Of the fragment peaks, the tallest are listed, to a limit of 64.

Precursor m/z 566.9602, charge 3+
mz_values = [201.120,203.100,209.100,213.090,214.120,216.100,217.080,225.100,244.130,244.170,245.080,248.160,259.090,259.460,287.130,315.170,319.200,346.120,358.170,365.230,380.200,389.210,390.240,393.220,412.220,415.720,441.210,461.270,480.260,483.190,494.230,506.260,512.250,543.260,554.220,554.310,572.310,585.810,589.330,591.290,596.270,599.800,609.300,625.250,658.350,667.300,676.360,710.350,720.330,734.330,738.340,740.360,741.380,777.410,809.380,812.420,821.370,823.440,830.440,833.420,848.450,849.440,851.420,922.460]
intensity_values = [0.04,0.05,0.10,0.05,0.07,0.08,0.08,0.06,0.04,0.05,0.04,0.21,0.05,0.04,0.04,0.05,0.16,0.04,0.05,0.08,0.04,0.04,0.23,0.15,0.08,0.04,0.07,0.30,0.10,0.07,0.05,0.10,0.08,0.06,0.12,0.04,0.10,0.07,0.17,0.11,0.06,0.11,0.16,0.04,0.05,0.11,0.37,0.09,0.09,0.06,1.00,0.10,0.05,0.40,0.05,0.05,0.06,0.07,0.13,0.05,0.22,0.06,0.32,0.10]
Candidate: ALAHSEEIATSQAAATK, probability 0.99
PTMs: none; Elemental formula: C71H119N21O27; Calculated monoisotopic mass: 1697.8584 Da; Precursor error: +0.2 ppm; Backbone bonds with an ion: 12 of 16; Residues the ladder does not order: A1-H4, T16-K17
Marked peaks:
ion	m/z
internal AAA	214.120
internal SE	217.080
internal HS	225.100
internal AAT	244.130
y2	248.160
internal EE	259.090
y3	319.200
internal SQAA	358.170
a4	365.230
y8-18^2	380.200
y8^2	389.210
y4	390.240
b4	393.220
y9-18^2	415.720
y5	461.270
b5	480.260
b10^2	512.250
y6-17	572.310
y6	589.330
b6-18	591.290
b6	609.300
y7-18	658.350
y7	676.360
a7	710.350
b7-18	720.330
b7	738.340
y8	777.410
y9-18	830.440
b8-18	833.420
y9	848.450
b8	851.420
b9	922.460

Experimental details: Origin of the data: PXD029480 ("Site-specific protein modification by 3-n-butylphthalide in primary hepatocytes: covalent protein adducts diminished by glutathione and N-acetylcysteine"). Sample from Rattus norvegicus. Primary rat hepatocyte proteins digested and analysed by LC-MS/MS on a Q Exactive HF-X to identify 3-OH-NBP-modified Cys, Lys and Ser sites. enzyme=trypsin. MS instrument: Q Exactive HF-X.